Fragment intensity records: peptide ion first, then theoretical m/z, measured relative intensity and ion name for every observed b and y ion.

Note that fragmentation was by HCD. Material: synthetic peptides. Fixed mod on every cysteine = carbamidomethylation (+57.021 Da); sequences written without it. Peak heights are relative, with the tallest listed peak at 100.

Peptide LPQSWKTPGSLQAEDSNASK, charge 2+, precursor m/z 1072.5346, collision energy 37
147.113 17 y1
211.144 33 b2
234.145 52 y2
305.182 45 y3
339.203 19 b3
419.225 30 y4
426.235 57 b4
506.257 55 y5
612.314 11 b5
621.284 48 y6
740.409 23 b6
750.326 29 y7
821.364 52 y8
841.457 16 b7
949.422 19 y9
1082.563 11 b10
1149.538 8 y11
1206.560 17 y12
1303.612 100 y13
1404.660 27 y14
1532.755 13 y15
1805.866 7 y17

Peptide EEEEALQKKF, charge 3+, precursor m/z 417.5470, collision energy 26
166.086 12 y1
259.092 12 b2
275.671 4 y4(2+)
294.181 7 y2
332.213 19 y5(2+)
367.732 59 y6(2+)
422.276 8 y3
432.253 53 y7(2+)
496.774 100 y8(2+)
543.277 25 b9(2+)
550.335 12 y4
561.295 11 y9(2+)
663.419 5 y5
734.456 5 y6

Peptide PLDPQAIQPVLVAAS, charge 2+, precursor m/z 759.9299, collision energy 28
106.050 4 y1
177.087 12 y2
211.144 4 b2
248.124 11 y3
326.171 19 b3
347.193 8 y4
423.224 2 b4
460.277 6 y5
622.320 25 b6
656.398 20 y7
735.404 73 b7
784.456 12 y8
863.462 100 b8
897.540 2 y9
1059.583 51 b10
1172.667 54 b11
1271.736 11 b12
1342.773 4 b13

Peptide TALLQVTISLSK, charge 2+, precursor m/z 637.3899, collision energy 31
147.113 17 y1
173.092 78 b2
234.145 14 y2
286.176 84 b3
347.229 8 y3
399.260 11 b4
434.261 35 y4
438.263 4 y8(2+)
547.345 13 y5
648.393 58 y6
747.461 77 y7
875.520 100 y8
988.604 65 y9
1101.688 20 y10

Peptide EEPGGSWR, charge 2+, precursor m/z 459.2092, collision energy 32
175.119 5 y1
259.092 7 b2
330.167 100 y6(2+)
361.198 3 y2
448.230 3 y3
505.252 16 y4
562.273 72 y5
659.326 70 y6

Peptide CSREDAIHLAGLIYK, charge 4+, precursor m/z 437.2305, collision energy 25
147.113 36 y1
212.134 10 y3(2+)
267.110 3 b4(2+)
268.676 4 y4(2+)
310.176 68 y2
323.812 22 b8(3+)
324.624 4 b5(2+)
361.506 14 b9(3+)
385.185 17 b10(3+)
389.247 9 y7(2+)
404.193 4 b11(3+)
423.260 37 y3
448.250 8 y12(3+)
457.777 13 y8(2+)
485.214 100 b8(2+)
500.284 12 y13(3+)
514.319 7 y9(2+)
529.295 73 y14(3+)
536.344 3 y4
541.756 18 b9(2+)
549.837 16 y10(2+)
593.366 60 y5
605.785 80 b11(2+)
607.351 11 y11(2+)
662.327 49 b12(2+)
664.403 70 y6
718.869 10 b13(2+)
777.487 18 y7
832.362 43 b7

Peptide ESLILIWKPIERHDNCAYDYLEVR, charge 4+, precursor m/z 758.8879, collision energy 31
175.119 11 y1
217.082 8 b2
274.187 28 y2
330.166 11 b3
340.192 1 y5(2+)
403.230 17 y3
443.250 6 b4
492.300 1 b8(2+)
516.314 25 y4
539.315 6 b13(3+)
556.334 2 b5
679.377 43 y5
683.986 3 y16(3+)
726.685 11 y17(3+)
788.711 7 y18(3+)
794.404 48 y6
826.406 9 y19(3+)
855.886 5 y13(2+)
864.101 17 y20(3+)
901.795 8 y21(3+)
920.408 2 y14(2+)
939.490 8 y22(3+)
957.468 33 y7
968.501 5 y23(3+)
976.950 2 y15(2+)
1003.020 1 b16(2+)
1025.476 100 y16(2+)
1028.505 6 y8
1038.538 2 b17(2+)
1089.523 15 y17(2+)
1177.583 3 b19(2+)
1182.563 16 y18(2+)
1239.105 3 y19(2+)
1295.647 2 y20(2+)
1302.578 5 y10

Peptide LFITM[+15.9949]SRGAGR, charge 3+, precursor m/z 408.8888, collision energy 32
175.119 19 y1
261.160 29 b2
302.170 10 y6(2+)
360.199 13 y4
375.687 6 y7(2+)
426.211 48 y8(2+)
482.753 100 y9(2+)
556.287 48 y10(2+)

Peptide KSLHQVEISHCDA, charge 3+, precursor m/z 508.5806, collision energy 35
205.082 32 y2
216.134 6 b2
233.642 41 b4(2+)
297.672 100 b5(2+)
347.206 35 b6(2+)
365.113 76 y3
411.727 26 b7(2+)
502.171 50 y4
580.315 18 b10(2+)
589.203 74 y5
594.336 38 b5
598.262 47 y10(2+)
654.804 21 y11(2+)
698.320 68 y12(2+)
702.288 50 y6
831.330 65 y7
930.399 35 y8
1022.563 15 b9
1058.457 9 y9